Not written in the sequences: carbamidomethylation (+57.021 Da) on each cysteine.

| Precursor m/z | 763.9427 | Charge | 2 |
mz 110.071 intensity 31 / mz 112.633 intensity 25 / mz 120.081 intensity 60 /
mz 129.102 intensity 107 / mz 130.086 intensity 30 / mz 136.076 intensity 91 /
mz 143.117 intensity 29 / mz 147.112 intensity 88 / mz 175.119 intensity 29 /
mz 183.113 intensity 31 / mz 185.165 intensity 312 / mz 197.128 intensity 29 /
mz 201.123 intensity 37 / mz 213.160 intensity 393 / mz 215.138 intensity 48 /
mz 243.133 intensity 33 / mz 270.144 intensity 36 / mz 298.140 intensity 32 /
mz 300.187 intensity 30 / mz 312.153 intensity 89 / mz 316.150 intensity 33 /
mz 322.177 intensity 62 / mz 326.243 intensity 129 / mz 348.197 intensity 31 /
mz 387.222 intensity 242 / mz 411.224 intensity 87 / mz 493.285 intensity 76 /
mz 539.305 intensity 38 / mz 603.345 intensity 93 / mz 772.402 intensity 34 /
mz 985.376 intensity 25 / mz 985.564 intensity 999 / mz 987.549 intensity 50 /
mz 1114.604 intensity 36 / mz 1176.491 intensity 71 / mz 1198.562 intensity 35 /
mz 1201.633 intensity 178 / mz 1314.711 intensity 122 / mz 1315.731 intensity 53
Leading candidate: VILSEPATITNAAVK
Reliability: probable, 90%
Monoisotopic mass: 1525.8716 Da; Backbone bonds with an ion: 6 of 14; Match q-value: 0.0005; From protein: T9SS type B sorting domain-containing protein (Fjoh_4934, A5FA40); Observed mass: 1525.871 Da; Residues whose order the peaks leave open: V1-I2, P6-I9, T10-V14
Identified fragments: 129.102 y1-H2O | 130.086 y1-NH3 | 147.112 y1 | 183.113 int(LS-H2O) | 185.165 a2 | 197.128 int(TI-H2O) | 201.123 int(LS) | 213.160 b2 | 215.138 int(TI) | 270.144 int(PAT) | 298.140 int(EPA) | 300.187 y3-NH3 | 326.243 b3 | 387.222 int(ATIT) | 493.285 y10 2+ | 603.345 y6 | 985.564 y10 | 1114.604 y11 | 1201.633 y12 | 1314.711 y13

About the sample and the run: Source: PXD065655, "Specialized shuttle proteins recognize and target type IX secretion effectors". The origin of the sample is Flavobacterium johnsoniae. The sample: strain: CJ1827 (streptomycin-resistant derivative of ATCC 17061); material: cell lysate; medium: Casitone Yeast Extract (CYE); extract: anti-GFP co-immunoprecipitation after DSSO cross-linking. Cleavage enzyme: trypsin. Instrument = Q Exactive Plus. Note that fragments of known charge are reported as if singly charged.